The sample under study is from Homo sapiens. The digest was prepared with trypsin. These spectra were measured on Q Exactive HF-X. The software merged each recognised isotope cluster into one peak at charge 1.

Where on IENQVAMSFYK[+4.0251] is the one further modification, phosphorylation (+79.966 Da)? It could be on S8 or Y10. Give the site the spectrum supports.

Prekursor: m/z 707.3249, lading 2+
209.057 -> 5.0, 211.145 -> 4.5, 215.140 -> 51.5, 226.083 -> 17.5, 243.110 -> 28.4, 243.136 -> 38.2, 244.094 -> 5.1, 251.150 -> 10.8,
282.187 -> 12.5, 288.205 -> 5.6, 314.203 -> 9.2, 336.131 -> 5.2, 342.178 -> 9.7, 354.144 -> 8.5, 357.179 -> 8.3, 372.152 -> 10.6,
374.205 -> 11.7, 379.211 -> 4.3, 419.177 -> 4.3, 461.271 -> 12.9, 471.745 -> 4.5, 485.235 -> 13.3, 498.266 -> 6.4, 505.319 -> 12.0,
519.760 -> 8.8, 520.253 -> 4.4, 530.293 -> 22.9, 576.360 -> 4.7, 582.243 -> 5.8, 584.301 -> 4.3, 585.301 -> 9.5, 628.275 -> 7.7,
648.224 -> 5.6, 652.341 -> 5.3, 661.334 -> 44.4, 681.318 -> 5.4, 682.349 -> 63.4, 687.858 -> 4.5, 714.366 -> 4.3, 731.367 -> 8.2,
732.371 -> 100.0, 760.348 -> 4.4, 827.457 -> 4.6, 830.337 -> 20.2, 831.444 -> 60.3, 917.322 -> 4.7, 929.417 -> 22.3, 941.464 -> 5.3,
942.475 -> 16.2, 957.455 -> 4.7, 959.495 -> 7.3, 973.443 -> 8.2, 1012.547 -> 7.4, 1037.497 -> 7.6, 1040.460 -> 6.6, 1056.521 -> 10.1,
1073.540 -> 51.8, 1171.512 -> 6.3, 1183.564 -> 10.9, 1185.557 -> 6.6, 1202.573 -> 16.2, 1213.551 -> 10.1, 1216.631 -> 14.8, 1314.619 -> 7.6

S8 bears the modification, and the peptide is IENQVAMS[+79.9663]FYK[+4.0251]. Fits S8, not Y10: y2 at 314.203 and y3 at 461.271.

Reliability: confident
Peak identities:
- 314.203: y2
- 461.271: y3
- 628.275: y4
- 830.337: y6
- 929.417: y7
- 1171.512: y9
- 243.136: b2
- 357.179: b3
- 485.235: b4
- 584.301: b5
- 530.293: y4-H3PO4
- 661.334: y5-H3PO4
- 732.371: y6-H3PO4
- 831.444: y7-H3PO4
- 959.495: y8-H3PO4
- 1040.460: y8-NH3
- 1073.540: y9-H3PO4
- 1202.573: y10-H3PO4
- 215.140: a2
- 226.083: internal EN-H2O
- 243.110: internal NQ
- 244.094: internal EN
- 342.178: internal NQV
- 354.144: internal ENQ-H2O
- 372.152: internal ENQ